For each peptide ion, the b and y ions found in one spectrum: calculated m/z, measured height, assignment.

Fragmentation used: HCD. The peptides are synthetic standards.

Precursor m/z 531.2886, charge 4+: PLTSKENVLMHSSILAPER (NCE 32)
175.1190	30	y1+
211.1441	22	b2+
236.6293	5	y4++
304.1616	7	y2+
312.1918	5	b3+
399.2238	6	b4+
401.2143	78	y3+
417.5569	13	b11+++
435.2400	4	b8++
446.5676	12	b12+++
472.2514	89	y4+
475.5782	8	b13+++
491.7820	6	b9++
505.2749	22	y9++
513.2729	4	b14+++
527.3188	5	b5+
557.3022	4	b10++
570.7952	6	y10++
575.3102	7	y15+++
585.3355	100	y5+
604.3209	11	y16+++
625.8317	8	b11++
627.3372	7	y11++
638.0034	30	y17+++
656.3614	3	b6+
669.3477	12	b12++
675.6981	19	y18+++
676.8714	4	y12++
698.4196	26	y6+
712.8638	19	b13++
733.8928	12	y13++
769.4058	16	b14++
770.4043	5	b7+
785.4516	40	y7+
798.4141	13	y14++
825.9478	6	b15++
862.4616	11	y15++
872.4836	42	y8+
905.9777	5	y16++
982.5568	4	b9+
1009.5425	12	y9+
1113.5973	8	b10+
1140.5830	7	y10+

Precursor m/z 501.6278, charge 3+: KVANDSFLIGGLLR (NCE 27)
175.1190	3	y1+
201.1472	1	y3++
258.1686	1	y5++
288.2030	2	y2+
299.2078	1	b3+
308.1585	1	b6++
314.7107	9	y6++
371.2527	1	y7++
381.6927	2	b7++
401.2871	2	y3+
438.2347	3	b8++
458.3085	16	y4+
515.3300	100	y5+
528.2776	2	b5+
615.3097	9	b6+
628.4141	42	y6+
741.4981	8	y7+
762.3781	44	b7+
875.4622	46	b8+
888.5665	1	y8+
988.5462	1	b9+

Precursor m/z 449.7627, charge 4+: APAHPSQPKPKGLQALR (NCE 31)
169.0972	29	b2+
175.1190	15	y1+
240.1343	7	b3+
288.2030	7	y2+
345.1719	4	b7++
359.2401	17	y3+
369.9048	9	y10+++
377.1932	11	b4+
441.7796	40	y8++
473.9525	79	y13+++
487.2987	13	y4+
505.8271	5	y9++
519.6389	51	y14+++
543.3179	27	y15+++
554.3535	30	y10++
575.6688	39	y16+++
657.4042	13	y6+
661.8988	15	y12++
689.3365	7	b7+
710.4252	100	y13++
882.5519	23	y8+

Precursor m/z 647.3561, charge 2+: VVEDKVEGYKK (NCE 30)
147.1128	41	y1+
199.1441	82	b2+
275.2078	23	y2+
328.1867	14	b3+
426.2529	8	y7++
438.2711	4	y3+
443.2137	13	b4+
483.7664	17	y8++
495.2926	26	y4+
548.2877	65	y9++
571.3086	10	b5+
574.3033	2	b10++
597.8219	98	y10++
624.3351	30	y5+
670.3770	15	b6+
723.4036	37	y6+
799.4196	13	b7+
851.4985	28	y7+
856.4411	5	b8+
966.5255	40	y8+
1019.5044	15	b9+
1095.5681	100	y9+
1147.5994	12	b10+
1194.6365	8	y10+

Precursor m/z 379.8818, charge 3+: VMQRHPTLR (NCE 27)
175.1190	11	y1+
231.1162	3	b2+
243.6554	53	y4++
288.2030	6	y2+
312.1848	2	y5++
326.6710	8	b5++
359.1747	1	b3+
389.2507	22	y3+
390.2354	7	y6++
454.2647	52	y7++
482.2633	1	b8++
486.3035	34	y4+
515.2759	15	b4+
519.7849	100	y8++
623.3624	6	y5+
652.3348	21	b5+

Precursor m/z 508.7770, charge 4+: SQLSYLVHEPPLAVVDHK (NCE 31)
147.1128	7	y1+
216.0979	100	b2+
249.6372	7	y4++
261.1571	1	y7+++
284.1717	72	y2+
299.1714	17	y5++
329.1819	12	b3+
334.6899	11	y6++
399.1987	33	y3+
414.5594	2	y11+++
416.2140	3	b4+
439.7584	7	y8++
464.7480	1	b8++
485.2769	4	y13+++
488.2847	18	y9++
498.2671	71	y4+
529.2693	10	b9++
539.6313	5	y14+++
552.8060	2	y10++
568.6420	6	y15+++
577.7957	14	b10++
597.3355	64	y5+
606.3367	5	y16+++
621.3355	21	y11++
626.3220	4	b11++
668.3726	83	y6+
670.8697	9	y12++
682.8641	1	b12++
727.4117	10	y13++
781.4567	14	y7+
791.4298	3	b7+
808.9434	17	y14++
852.4594	23	y15++
878.5094	12	y8+
975.5622	42	y9+
1057.5312	5	b9+
1104.6047	8	y10+
1241.6637	4	y11+

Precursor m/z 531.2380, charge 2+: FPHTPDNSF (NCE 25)
166.0863	100	y1+
245.1284	7	b2+
253.1183	61	y2+
348.1610	2	b6++
367.1612	4	y3+
382.1874	8	b3+
405.1825	6	b7++
409.1774	1	y7++
448.6985	29	b8++
457.7038	3	y8++
483.2350	23	b4+
579.2409	14	y5+
680.2886	3	y6+
695.3148	11	b6+
809.3577	41	b7+
817.3475	3	y7+
896.3897	64	b8+
914.4003	7	y8+

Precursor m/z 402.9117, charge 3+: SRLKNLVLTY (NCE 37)
182.0812	100	y1+
244.1404	13	b2+
283.1288	9	y2+
300.1848	6	b5++
356.7269	17	b6++
357.2245	16	b3+
485.3195	13	b4+
599.3624	25	b5+
712.4464	21	b6+
811.5148	8	b7+

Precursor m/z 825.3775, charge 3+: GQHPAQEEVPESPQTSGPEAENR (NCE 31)
175.1190	17	y1+
289.1619	12	y2+
323.1462	12	b3+
358.1721	11	y6++
418.2045	5	y3+
439.1936	7	b8++
489.2416	14	y4+
491.2361	9	b5+
593.2784	55	y11++
618.2842	5	y5+
619.2947	9	b6+
636.7944	16	y12++
715.3369	27	y6+
748.3373	15	b7+
749.8420	27	y14++
772.3584	58	y7+
799.3763	8	y15++
808.3710	9	b15++
859.3904	48	y8+
877.3799	45	b8+
960.4381	64	y9+
976.4483	100	b9+
1088.4967	11	y10+
1185.5494	44	y11+
1202.5437	15	b11+
1272.5815	21	y12+
1289.5757	24	b12+
1498.6769	12	y14+